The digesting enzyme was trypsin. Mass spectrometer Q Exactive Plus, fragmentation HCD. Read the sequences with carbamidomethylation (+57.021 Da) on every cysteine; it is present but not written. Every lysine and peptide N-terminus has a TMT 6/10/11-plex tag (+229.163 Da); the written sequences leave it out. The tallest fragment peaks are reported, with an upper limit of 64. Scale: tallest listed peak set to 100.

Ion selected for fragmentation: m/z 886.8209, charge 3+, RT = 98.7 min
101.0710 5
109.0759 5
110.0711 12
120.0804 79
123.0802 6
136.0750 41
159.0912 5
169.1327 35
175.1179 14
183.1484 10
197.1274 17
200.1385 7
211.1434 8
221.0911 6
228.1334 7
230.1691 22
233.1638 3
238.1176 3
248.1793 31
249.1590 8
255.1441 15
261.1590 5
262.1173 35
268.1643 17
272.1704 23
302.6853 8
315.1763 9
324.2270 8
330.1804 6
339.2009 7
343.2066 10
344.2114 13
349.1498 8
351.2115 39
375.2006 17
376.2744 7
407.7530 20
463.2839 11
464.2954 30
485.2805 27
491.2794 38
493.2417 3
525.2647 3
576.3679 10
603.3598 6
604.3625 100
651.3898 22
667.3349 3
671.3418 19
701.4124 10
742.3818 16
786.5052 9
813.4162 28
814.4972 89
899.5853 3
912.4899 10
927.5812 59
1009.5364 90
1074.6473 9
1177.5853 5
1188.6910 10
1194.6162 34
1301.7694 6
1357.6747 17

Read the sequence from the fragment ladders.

Neutral precursor mass: 2657.441 Da, from m/z 886.8209 at charge 3+.

y-ion ladder, read starting at the C-terminus, from H2O plus a proton (19.018):
y1 175.1179: +156.1001 = R
y2 272.1704: +97.0525 = P
y3 343.2066: +71.0362 = A
y5 485.2805: +142.0739 = possibly A + A
y 671.3418: +186.0613 = a gap (could be W, or A + D, or E + G, in either order)
y 742.3818: +71.0400 = A
y 813.4162: +71.0344 = A
y 912.4899: +99.0737 = V
y 1009.5364: +97.0465 = P
y 1194.6162: +185.0798 = a gap (could be A + N, or G + Q, in either order)
y 1357.6747: +163.0585 = Y
The last y ion falls 1300.77 short of MH+, which corresponds to a gap of unknown composition

b series, N-terminal residue first, counted from a proton (1.007):
b1 344.2114: +343.2041 = N with the terminal +229.16
b2 491.2794: +147.0680 = F
b3 604.3625: +113.0831 = L/I
b4 701.4124: +97.0499 = P
b5 814.4972: +113.0848 = L/I
b6 927.5812: +113.0840 = L/I
b7 1074.6473: +147.0661 = F
b8 1188.6910: +114.0437 = N
b9 1301.7694: +113.0784 = L/I

That gives NFLPLLFNLY[185.0798 Da]PVAA[186.0613 Da][142.0739 Da]APR; these steps do not settle the rest. Leu and Ile weigh the same, so both are written L.

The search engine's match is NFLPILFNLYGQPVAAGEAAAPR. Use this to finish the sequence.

GQ accounts for the 185.0798 gap (calc. 185.080).
GE accounts for the 186.0613 gap (calc. 186.064).
AA accounts for the 142.0739 gap (calc. 142.074).
Calculated mass 2657.453 Da; observed 2657.441 Da.

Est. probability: 0.99
Annotation:
  101.0710 imm(Q)
  120.0804 imm(F)
  136.0750 imm(Y)
  169.1327 int(PV-CO)
  175.1179 y1
  183.1484 int(LP-CO)
  197.1274 int(PV)
  200.1385 int(NL-CO)
  211.1434 int(LP)
  221.0911 int(YG)
  228.1334 int(NL)
  230.1691 tag ion
  233.1638 int(FL-CO)
  255.1441 y2-NH3
  261.1590 int(FL)
  262.1173 int(FN)
  268.1643 int(PVA)
  272.1704 y2
  324.2270 int(LPI)
  339.2009 int(PVAA)
  343.2066 y3
  344.2114 b1
  349.1498 int(YGQ)
  375.2006 int(LFN)
  463.2839 a2
  485.2805 y5
  491.2794 b2
  525.2647 int(PVAAGE)
  576.3679 a3
  604.3625 b3
  671.3418 y7
  701.4124 b4
  742.3818 y8
  786.5052 a5
  813.4162 y9
  814.4972 b5
  899.5853 a6
  912.4899 y10
  927.5812 b6
  1009.5364 y11
  1074.6473 b7
  1177.5853 y13-NH3
  1188.6910 b8
  1194.6162 y13
  1301.7694 b9
  1357.6747 y14